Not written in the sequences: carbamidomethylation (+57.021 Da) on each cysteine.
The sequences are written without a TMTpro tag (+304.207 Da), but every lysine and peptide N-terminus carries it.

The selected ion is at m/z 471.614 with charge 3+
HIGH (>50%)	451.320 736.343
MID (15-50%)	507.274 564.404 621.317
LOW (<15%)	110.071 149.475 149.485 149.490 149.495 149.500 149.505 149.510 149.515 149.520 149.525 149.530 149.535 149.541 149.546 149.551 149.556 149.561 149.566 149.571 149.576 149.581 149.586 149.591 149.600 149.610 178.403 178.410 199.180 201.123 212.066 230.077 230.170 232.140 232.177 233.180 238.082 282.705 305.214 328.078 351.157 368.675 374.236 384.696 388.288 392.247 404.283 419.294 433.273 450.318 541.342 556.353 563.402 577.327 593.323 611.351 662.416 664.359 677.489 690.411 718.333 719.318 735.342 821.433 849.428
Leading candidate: SDNDLLK (98%)
Mods: only the fixed ones
Formula: C49[13C]14H107N11[15N]4O20
Matched intensity: 63%
Bonds covered: 6 of 6
From protein: SWI/SNF-related matrix-associated actin-dependent regulator of chromatin subfamily A containing DEAD/H box 1 (SMARCAD1, Q9H4L7)
Position in protein: 173-179
Species: Homo sapiens
Order taken from the database: none
Labelled peaks: b4 736.343 | y1 451.320 | y2 564.404 | b2 507.274 | b3 621.317 | b1 392.247 | b5 849.428 | tag ion 305.214 | b4-NH3 719.318 | a5 821.433 | b4-H2O 718.333 | a3 593.323 | y3 677.489 | int DN 230.077 | y2++ 282.705

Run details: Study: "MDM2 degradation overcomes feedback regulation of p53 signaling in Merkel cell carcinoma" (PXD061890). The sample analysed here came from Homo sapiens. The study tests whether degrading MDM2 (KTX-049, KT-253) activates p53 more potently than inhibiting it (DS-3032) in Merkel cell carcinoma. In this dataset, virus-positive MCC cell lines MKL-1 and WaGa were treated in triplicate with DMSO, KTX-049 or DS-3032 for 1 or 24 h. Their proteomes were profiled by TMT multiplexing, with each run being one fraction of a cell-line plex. Digested with trypsin. MS/MS on Orbitrap Fusion Lumos, fragmentation by HCD.